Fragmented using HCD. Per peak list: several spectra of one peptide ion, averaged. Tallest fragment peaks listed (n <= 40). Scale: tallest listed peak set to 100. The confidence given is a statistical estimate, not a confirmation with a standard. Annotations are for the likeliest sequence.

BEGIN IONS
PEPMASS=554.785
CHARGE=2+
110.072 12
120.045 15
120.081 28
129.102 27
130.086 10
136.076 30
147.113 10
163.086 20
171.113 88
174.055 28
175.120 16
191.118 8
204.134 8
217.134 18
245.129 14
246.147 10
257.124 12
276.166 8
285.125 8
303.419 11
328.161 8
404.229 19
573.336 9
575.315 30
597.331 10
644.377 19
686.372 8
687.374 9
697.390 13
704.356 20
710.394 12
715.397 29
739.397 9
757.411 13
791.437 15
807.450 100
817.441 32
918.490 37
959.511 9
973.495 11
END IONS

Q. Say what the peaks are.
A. 175.120 y1, 276.166 y2, 575.315 y5, 817.441 y7, 918.490 y8, 704.356 b6, 163.086 a1

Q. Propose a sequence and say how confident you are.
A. W(kyn)TLEGIETR
Confidence: 0.99

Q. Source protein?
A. Intermembrane phospholipid transport system lipoprotein MlaA (mlaA, P76506), residues 185 to 193.

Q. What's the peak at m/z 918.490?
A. The ion y8 accounts for m/z 918.490: the last 8 residues (TLEGIETR), charge 1+.

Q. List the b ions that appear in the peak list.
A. b6.

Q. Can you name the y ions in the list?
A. y1, y2, y5, y7 and y8.